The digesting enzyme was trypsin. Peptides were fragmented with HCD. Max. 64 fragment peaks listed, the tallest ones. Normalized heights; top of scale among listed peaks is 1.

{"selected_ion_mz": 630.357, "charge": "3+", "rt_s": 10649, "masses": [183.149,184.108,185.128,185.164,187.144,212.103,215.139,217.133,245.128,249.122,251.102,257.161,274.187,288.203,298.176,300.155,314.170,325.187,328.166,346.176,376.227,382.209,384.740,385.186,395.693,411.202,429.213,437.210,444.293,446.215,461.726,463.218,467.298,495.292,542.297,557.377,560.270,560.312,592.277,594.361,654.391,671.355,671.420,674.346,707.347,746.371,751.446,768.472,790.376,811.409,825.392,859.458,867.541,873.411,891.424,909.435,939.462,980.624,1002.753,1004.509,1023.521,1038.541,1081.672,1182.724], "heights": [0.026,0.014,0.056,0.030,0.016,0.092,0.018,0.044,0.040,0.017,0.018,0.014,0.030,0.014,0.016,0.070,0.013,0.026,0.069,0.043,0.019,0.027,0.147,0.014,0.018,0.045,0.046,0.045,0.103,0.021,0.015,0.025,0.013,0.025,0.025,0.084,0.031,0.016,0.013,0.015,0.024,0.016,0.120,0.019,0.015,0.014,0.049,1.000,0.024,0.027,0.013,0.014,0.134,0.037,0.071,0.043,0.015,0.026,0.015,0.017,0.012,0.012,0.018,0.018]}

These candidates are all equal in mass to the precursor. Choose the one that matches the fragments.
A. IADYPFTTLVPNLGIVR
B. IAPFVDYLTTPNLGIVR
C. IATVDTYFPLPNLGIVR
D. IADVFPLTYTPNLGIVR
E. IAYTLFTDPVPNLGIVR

Result: A, IADYPFTTLVPNLGIVR.

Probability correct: 99%
Identified fragments:
184.108  PN-CO internal
185.128  b2
187.144  TL-CO internal
212.103  PN internal
215.139  TL internal
217.133  PF-CO internal
245.128  PF internal
249.122  FT internal
257.161  y2-NH3
274.187  y2
300.155  b3
325.187  PNL internal
328.166  PFT-H2O internal
346.176  PFT internal
376.227  y7-NH3^2
382.209  PNLG internal
384.740  y7^2
444.293  y4
463.218  b4
495.292  PNLGI internal
557.377  y5
560.270  b5
594.361  PNLGIV internal
654.391  y6-NH3
671.420  y6
751.446  y7-NH3
768.472  y7
790.376  b7-H2O
867.541  y8
891.424  b8-H2O
909.435  b8
980.624  y9
1004.509  b9-H2O
1081.672  y10
1182.724  y11